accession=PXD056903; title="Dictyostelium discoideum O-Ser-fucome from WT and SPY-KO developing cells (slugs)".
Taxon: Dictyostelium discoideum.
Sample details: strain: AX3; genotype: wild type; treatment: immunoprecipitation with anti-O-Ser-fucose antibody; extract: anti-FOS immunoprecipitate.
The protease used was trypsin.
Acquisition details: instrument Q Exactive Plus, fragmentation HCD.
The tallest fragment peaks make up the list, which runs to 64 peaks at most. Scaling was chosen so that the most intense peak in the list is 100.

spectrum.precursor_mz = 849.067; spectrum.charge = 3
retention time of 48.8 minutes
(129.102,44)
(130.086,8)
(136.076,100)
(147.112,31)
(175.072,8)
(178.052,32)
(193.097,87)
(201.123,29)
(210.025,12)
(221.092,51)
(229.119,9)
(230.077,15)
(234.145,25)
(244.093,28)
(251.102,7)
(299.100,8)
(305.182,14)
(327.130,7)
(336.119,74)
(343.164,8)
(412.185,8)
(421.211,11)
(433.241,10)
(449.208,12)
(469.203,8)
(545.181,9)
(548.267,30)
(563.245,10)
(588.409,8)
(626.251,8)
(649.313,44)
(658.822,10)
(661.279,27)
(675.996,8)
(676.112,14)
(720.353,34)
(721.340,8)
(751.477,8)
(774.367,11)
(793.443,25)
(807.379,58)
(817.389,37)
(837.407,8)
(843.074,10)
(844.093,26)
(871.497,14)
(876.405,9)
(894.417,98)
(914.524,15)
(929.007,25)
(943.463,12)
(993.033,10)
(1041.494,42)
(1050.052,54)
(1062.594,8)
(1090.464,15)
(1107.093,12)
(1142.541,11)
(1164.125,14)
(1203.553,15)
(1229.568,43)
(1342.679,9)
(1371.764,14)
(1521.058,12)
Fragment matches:
  147.112 y1
  234.145 y2
  305.182 y3
  433.241 y4
  548.267 y5
  649.313 y6
  720.353 y7
  807.379 y8
  894.417 y9
  1041.494 y10
  1142.541 y11
  1229.568 y12
  175.072 b2
  661.279 b7
  774.367 b8
  1090.464 b11
  1203.553 b12
  129.102 y1-18
  130.086 y1-17
  876.405 y9-18
  244.093 b3-18
  545.181 b6-17
  843.074 precursor-18^3
  343.164 internal-IDN
Assignment: SSSADNVIDNSLISTFSSATDQASK [0.99]
PTMs: none
Elemental formula: C104H169N29O45
Cleavages seen: 17 of 24
Species: Dictyostelium discoideum
Measured neutral mass: 2544.179 Da
Order taken from the database: S3-V7, D9-S11
Probably co-isolated: GYDLNQDGVLTSQEIYYSLLKK, charge 3, m/z 849.77; its peaks: b2 221.092, b3 336.119, b5 563.245, y5 588.409, y6 751.477